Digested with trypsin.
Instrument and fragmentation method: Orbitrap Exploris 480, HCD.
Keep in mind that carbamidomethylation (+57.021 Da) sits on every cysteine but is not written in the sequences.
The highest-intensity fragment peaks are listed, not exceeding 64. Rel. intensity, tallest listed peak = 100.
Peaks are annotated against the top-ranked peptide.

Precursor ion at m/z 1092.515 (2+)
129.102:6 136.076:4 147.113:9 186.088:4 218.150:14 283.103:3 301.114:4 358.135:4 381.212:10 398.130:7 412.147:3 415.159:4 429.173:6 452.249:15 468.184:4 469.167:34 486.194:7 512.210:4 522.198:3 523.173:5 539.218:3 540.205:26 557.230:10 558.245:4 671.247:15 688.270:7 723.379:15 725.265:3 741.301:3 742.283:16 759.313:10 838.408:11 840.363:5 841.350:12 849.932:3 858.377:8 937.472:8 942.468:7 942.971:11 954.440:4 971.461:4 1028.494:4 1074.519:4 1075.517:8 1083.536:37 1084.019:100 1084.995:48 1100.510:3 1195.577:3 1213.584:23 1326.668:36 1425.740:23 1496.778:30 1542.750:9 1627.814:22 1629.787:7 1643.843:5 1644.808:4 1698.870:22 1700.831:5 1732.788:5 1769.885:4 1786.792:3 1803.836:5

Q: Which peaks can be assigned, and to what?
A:
mz,ion
1084.019,prec-NH3^2
1326.668,y11
469.167,b5-NH3
1496.778,y13
540.205,b6-NH3
1213.584,y10
1425.740,y12
1627.814,y14
1698.870,y15
742.283,b8-NH3
723.379,y6
671.247,b7-NH3
452.249,y4
218.150,y2
841.350,b9-NH3
942.971,y17^2 13C
838.408,y7
381.212,y3
759.313,b8
557.230,b6
147.113,y1
858.377,b9
937.472,y8
398.130,b4-NH3
942.468,y17^2
688.270,b7
486.194,b5
129.102,y1-H2O
1732.788,b16
1803.836,b17
840.363,b9-H2O
1028.494,y19^2
186.088,b2
415.159,b4
971.461,b10
468.184,b5-H2O
301.114,b3
1769.885,y16
358.135,int GDNA
136.076,Y immonium
954.440,b10-NH3
1195.577,y10-H2O
1100.510,b11
849.932,y15^2
539.218,b6-H2O
1786.792,b17-NH3
741.301,b8-H2O
283.103,b3-H2O

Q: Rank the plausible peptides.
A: QGDNAAMAVIEFVDRDAYAK
Chance of being right: 90%

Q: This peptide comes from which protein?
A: Large ribosomal subunit protein bL17 (rplQ, Q1MIB6, Rhizobium johnstonii), residues 104 to 123 (other genes whose proteins hold it: 1).

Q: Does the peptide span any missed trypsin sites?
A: 1, after R15.

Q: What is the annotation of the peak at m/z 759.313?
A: Ion b8 is the peak at m/z 759.313: the first 8 residues (QGDNAAMA), charge 1+.

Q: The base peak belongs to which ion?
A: m/z 1084.019 is identified as prec-NH3^2, representing the whole peptide after loss of ammonia.